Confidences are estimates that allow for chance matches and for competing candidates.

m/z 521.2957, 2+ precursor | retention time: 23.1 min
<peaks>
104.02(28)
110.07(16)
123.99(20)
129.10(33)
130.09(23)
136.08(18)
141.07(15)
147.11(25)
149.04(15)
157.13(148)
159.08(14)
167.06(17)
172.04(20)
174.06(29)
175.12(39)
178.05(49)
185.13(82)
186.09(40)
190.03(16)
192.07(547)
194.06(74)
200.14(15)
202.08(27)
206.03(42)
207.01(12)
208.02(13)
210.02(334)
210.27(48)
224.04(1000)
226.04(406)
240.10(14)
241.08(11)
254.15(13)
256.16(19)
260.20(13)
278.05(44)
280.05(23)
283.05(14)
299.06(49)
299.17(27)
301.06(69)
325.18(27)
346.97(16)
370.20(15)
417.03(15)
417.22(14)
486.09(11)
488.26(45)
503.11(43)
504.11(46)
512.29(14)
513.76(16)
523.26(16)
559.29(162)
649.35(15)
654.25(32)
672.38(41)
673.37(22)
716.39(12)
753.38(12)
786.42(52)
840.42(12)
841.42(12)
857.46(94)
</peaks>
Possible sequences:
- AIANIAAQNR | 99%
Calculated monoisotopic mass: 1040.5727 Da | Bond coverage: 7 of 9 | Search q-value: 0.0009
Matched peaks: {"y5": 559.29, "a2": 157.13, "y8": 857.46, "b2": 185.13, "y7": 786.42, "y4": 488.26, "y6": 672.38, "y1": 175.12, "b3": 256.16, "b4": 370.20, "y3": 417.22, "prec-18^2+": 512.29, "y8-17": 840.42}

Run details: Enzymatic digestion was performed using trypsin. Tandem mass spectra were obtained on Q Exactive HF.